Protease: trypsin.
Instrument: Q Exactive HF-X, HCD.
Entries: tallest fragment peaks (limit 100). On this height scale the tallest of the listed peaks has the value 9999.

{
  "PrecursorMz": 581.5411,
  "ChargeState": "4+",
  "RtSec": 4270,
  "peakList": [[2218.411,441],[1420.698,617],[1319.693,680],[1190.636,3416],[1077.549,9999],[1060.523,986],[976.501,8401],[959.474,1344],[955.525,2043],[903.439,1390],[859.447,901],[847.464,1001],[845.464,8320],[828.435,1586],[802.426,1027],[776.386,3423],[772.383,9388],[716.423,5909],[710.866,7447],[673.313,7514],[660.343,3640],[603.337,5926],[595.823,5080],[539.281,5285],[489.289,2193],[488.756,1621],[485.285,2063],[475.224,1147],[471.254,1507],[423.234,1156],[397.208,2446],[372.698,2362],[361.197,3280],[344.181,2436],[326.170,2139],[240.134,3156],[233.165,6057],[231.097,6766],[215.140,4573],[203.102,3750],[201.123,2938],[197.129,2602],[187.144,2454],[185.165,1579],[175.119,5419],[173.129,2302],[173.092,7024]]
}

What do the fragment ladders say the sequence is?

Precursor: m/z 581.5411; charge: 4+; neutral mass: 2322.135 Da.

We read the y series from the C-terminus, starting from water plus a proton (19.018):
y1 175.119: +156.101 = R
y2 361.197: +186.078 = W
y3 489.289: +128.092 = K
y4 603.337: +114.048 = N
y5 716.423: +113.086 = L/I
y6 845.464: +129.041 = E
y7 976.501: +131.037 = M
y8 1077.549: +101.048 = T
y9 1190.636: +113.087 = L/I
y10 1319.693: +129.057 = E
From: last y ion; to: whole peptide (MH+); difference: 1003.45 = residues not identified by this step

b series, reading in from the N-terminus, initial value a proton (1.007):
b2 173.092: +172.085 = tentatively A + T, order unknown
b 673.313: +500.221 = residues not identified by this step
b 772.383: +99.070 = V
b 903.439: +131.056 = M

From b 903.439, y 1319.693 and the neutral mass: 101.02 = T

From these steps alone: [gap 172.085][gap 500.221]VMTELTMELNKWR. Any L could be I.

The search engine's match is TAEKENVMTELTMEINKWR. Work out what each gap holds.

- TA: calculated 172.085, observed 172.085
- EKEN: calculated 500.223, observed 500.221
Its calculated mass is 2322.135 Da, and the precursor gives 2322.135.

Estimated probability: 0.99
Fragment annotation: 175.119 (y1 +R), 361.197 (y2 +W), 489.289 (y3 +K), 603.337 (y4 +N), 716.423 (y5 +I), 845.464 (y6 +E), 423.234 (y6++), 976.501 (y7 +M), 488.756 (y7++), 326.170 (y7+++), 1077.549 (y8 +T), 539.281 (y8++), 1190.636 (y9 +L), 595.823 (y9++), 1319.693 (y10 +E), 660.343 (y10++), 710.866 (y11++ +T), 776.386 (y12++ +M), 173.092 (b2 +TA), 673.313 (b6), 772.383 (b7 +V), 903.439 (b8 +M), 828.435 (y6-NH3), 959.474 (y7-NH3), 1060.523 (y8-NH3), 187.144 (LT-CO internal), 197.129 (LT-H2O internal), 203.102 (TE-CO internal), 215.140 (LT internal), 231.097 (TE internal), 344.181 (TEL internal), 471.254 (KENV internal), 475.224 (MTEL internal)